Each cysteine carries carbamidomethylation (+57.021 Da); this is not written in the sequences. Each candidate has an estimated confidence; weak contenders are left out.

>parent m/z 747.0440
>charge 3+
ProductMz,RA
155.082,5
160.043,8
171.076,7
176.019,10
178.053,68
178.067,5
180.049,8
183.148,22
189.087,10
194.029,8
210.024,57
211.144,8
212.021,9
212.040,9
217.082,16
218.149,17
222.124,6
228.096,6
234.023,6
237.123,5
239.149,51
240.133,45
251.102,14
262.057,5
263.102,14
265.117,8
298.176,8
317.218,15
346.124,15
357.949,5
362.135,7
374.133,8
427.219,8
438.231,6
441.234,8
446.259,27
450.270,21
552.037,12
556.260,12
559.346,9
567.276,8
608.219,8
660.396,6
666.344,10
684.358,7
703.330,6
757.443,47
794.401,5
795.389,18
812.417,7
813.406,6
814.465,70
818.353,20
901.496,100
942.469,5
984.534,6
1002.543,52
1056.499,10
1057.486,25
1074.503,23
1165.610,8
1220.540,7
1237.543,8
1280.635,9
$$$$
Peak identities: {"y2 +AK": 218.149, "y3 +V": 317.218, "y4 +E": 446.259, "y5 +I": 559.346, "y6 +T": 660.396, "y7 +P": 757.443, "y8 +G": 814.465, "y9 +S": 901.496, "y10 +T": 1002.543, "y11 +Y": 1165.610, "y12 +D": 1280.635, "b7": 812.417, "b9 +FD": 1074.503, "y10-H2O": 984.534, "b2-H2O": 239.149, "b2-NH3": 240.133, "b4-NH3": 450.270, "b6-NH3": 666.344, "b7-H2O": 794.401, "b7-NH3": 795.389, "b9-H2O": 1056.499, "b9-NH3": 1057.486, "b10-NH3": 1220.540, "int GP": 155.082, "int TS-H2O": 171.076, "int PI-CO": 183.148, "int TS": 189.087, "int PI": 211.144, "int SE": 217.082, "int YT-CO": 237.123, "int FD": 263.102, "int YT": 265.117, "int PIS": 298.176, "int SEE": 346.124, "int PISE": 427.219, "int PTIE": 441.234, "int PISEE": 556.260, "int PISEEF": 703.330}
Peptide call: QKPISEEFDYTSGPTIEVAK
Certainty: very strong, 99%
Not ruled out: n/a
Modifications: none
Elemental formula: C100H155N23O35
Monoisotopic mass: 2238.1056 Da
Precursor mass error: +2.0 ppm
Cleavages seen: 12 of 19
Measured neutral mass: 2238.110 Da
Order not fixed by the main ion series: Q1-E7, A19-K20

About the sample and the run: The sample analysed here came from Arabidopsis thaliana. Digestion was done with trypsin. The spectra were recorded on Q Exactive.